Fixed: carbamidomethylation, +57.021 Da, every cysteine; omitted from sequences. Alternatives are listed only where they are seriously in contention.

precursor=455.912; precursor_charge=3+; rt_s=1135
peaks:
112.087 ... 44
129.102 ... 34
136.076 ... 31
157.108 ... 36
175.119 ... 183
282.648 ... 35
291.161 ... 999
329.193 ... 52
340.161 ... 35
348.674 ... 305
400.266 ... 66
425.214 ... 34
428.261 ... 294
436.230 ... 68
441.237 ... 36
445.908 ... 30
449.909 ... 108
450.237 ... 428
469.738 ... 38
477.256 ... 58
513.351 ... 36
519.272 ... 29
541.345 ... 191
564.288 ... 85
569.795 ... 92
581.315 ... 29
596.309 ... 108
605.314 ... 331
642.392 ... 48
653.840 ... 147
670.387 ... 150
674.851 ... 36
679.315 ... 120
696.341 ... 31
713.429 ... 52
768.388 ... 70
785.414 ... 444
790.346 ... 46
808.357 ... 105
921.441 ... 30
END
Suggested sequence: RATVLEDSYRR - very strong
Modifications: none | Calculated monoisotopic mass: 1364.7161 Da | Explained intensity: 91% | Backbone bonds with an ion: 8 of 10 | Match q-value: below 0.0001 | Taxon: Homo sapiens
Assigned peaks: 291.16 y4^2+; 785.41 b7; 450.24 precursor-NH3^3+; 605.31 y10^2+; 348.67 y5^2+; 428.26 b4; 541.35 b5; 175.12 y1; 670.39 b6; 679.32 y5-NH3; 596.31 b10^2+; 449.91 precursor-H2O^3+; 808.36 y6-NH3; 569.80 y9^2+; 564.29 y4-NH3; 768.39 b7-NH3; 400.27 a4; 477.26 y3-NH3; 329.19 b3; 642.39 a6; 112.09 immonium R-NH3; 469.74 y7^2+; 513.35 a5; 157.11 y1-H2O; 282.65 y4-NH3^2+; 340.16 y5-NH3^2+; 696.34 y5; 136.08 immonium Y; 921.44 y7-NH3; 581.32 y4; 519.27 y8^2+

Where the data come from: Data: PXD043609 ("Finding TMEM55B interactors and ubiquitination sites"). Species of origin: Homo sapiens. Experimental condition: strain: U2OS; material: cells; genotype: overexpression of TMEM55B-GFP; extract: GFP immunoprecipitation, gel bands. The sample was digested using trypsin. Instrument: Orbitrap Fusion Lumos; fragmentation: HCD.